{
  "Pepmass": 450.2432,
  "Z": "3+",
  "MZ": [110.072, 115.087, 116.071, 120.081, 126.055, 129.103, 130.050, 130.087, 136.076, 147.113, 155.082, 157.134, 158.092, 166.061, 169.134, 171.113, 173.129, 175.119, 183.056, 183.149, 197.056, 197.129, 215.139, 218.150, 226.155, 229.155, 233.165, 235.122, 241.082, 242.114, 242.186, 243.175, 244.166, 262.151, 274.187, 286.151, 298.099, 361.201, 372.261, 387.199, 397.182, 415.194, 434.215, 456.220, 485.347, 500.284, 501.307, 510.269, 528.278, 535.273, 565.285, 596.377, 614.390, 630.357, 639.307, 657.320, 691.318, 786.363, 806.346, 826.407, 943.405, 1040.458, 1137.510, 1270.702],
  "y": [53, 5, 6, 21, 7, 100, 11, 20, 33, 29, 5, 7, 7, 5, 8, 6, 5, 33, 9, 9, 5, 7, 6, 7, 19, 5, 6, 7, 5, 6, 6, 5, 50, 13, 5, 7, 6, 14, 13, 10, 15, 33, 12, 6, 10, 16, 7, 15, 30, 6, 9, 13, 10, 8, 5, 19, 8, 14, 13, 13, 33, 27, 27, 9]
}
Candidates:
#1 KEENAYELKPK - 99%
Mods: none
Precursor mass error: +3.2 ppm
Intensity explained: 33%
Bonds covered: 5 of 10
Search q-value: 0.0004
Order not fixed by the main ion series: K1-Y6
Fragment annotation: 129.10 (y1-H2O) | 130.09 (y1-NH3) | 136.08 (imm. Y) | 147.11 (y1) | 226.16 (y2-H2O) | 242.11 (b4-H2O^2) | 243.18 (y4^2) | 244.17 (y2) | 372.26 (y3) | 485.35 (y4) | 596.38 (y5-H2O) | 614.39 (y5)

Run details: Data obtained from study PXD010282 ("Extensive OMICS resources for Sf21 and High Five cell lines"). The study covers Spodoptera frugiperda and Trichoplusia ni. Sample details: strain: Sf21; material: cells; extract: tryptic peptides, high pH reversed-phase prefractionated; method: MaxQuant Andromeda peak list, HCD FTMS. Enzyme used for proteolysis: trypsin. Peaks come from MaxQuant's processed lists, in which most multiply charged fragments are given as 1+.